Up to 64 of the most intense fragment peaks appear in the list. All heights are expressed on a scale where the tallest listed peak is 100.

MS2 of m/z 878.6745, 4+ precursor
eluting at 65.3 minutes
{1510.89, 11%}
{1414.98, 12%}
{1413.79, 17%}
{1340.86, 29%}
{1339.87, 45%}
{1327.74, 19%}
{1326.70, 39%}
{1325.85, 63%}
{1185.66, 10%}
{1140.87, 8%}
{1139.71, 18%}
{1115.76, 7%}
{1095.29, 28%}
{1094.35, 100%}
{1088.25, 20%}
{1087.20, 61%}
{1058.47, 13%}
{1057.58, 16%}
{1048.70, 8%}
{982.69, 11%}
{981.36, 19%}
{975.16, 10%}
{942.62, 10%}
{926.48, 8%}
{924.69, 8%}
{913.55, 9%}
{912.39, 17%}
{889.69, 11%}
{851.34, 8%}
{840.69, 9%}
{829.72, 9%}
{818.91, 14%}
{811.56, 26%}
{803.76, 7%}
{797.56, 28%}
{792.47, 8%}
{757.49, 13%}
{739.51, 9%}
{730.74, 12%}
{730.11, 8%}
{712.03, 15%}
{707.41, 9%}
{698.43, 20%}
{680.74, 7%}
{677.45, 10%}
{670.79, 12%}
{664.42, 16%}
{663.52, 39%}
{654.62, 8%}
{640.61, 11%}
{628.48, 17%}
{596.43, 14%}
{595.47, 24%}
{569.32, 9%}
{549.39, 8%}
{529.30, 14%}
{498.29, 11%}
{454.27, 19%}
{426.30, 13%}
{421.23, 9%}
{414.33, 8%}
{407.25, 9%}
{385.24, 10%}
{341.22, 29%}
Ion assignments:
| m/z | ion |
|---|---|
| 549.39 | y4 |
| 677.45 | y5 |
| 792.47 | y6 |
| 1139.71 | y9 |
| 981.36 | y17^2 |
| 385.24 | b3 |
| 498.29 | b4 |
| 569.32 | b5 |
| 698.43 | b6 |
| 797.56 | b7 |
| 912.39 | b8 |
| 712.03 | b13^2 |
| 663.52 | b12^2 or y11^2 |
| 730.11 | y19^3 or b20^3 |
| 1094.35 | y19^2 or b20^2 |
| 1325.85 | y11 or b12 |
| 913.55 | b8 isotope |
| 1140.87 | y9 isotope |
Peptide candidates:
1. SHC[Carbamidomethyl]IAEVDKDAVPENLPPLTADFAEDKEVC[Propionamide]K	70%
2. something else	30%
Measured neutral mass: 3510.669 Da

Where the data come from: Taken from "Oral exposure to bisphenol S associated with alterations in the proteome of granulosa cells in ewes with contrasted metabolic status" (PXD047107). Material from Ovis aries was analysed. The study examines how chronic oral bisphenol S exposure (0 or 50 µg/kg/day) affects the granulosa cell proteome of ewes on restricted or well-fed diets, in a 2x2 design with 4 pooled biological replicates per group. Experimental condition: strain: Ile-de-France; material: granulosa cells from preovulatory follicles; fraction: gel band 2. The proteins underwent trypsin digestion. What were the spectra measured on? LTQ Orbitrap Velos. The fragment scans are low resolution (about ±0.5 m/z).